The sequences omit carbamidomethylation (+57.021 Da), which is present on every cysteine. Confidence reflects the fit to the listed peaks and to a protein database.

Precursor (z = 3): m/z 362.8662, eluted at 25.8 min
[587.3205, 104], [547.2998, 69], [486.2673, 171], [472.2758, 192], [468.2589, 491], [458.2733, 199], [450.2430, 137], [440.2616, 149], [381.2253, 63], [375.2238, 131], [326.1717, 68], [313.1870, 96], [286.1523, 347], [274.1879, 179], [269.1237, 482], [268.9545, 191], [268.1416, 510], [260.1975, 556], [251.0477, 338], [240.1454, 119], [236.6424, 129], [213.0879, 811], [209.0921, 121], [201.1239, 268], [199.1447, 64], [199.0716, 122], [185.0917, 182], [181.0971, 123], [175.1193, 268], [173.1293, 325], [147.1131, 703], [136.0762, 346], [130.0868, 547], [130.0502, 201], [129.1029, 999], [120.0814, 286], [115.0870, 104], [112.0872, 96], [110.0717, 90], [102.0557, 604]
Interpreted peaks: 147.1131 -> y1 | 260.1975 -> y2 | 375.2238 -> y3 | 472.2758 -> y4 | 236.6424 -> y4 2+ | 286.1523 -> b2 | 486.2673 -> b4 | 129.1029 -> y1-H2O | 130.0868 -> y1-NH3 | 268.1416 -> b2-H2O | 269.1237 -> b2-NH3 | 381.2253 -> b3-H2O | 468.2589 -> b4-H2O | 102.0557 -> a1 | 458.2733 -> a4 | 173.1293 -> internal LS-CO | 185.0917 -> internal PD-CO | 201.1239 -> internal LS | 213.0879 -> internal PD | 326.1717 -> internal PDI | 112.0872 -> imm. R-NH3
Call: ERLSEPDIK
Posterior probability: 0.99
Mods: none
Error: +4.7 ppm
Matched intensity: 72%
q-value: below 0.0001
Residues the ladder does not order: E1-R2, L3-S4

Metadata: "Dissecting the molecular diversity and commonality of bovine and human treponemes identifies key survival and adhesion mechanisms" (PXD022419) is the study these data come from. Conditions of this sample: material: cell pellet. Digest: trypsin. Spectra from Q Exactive.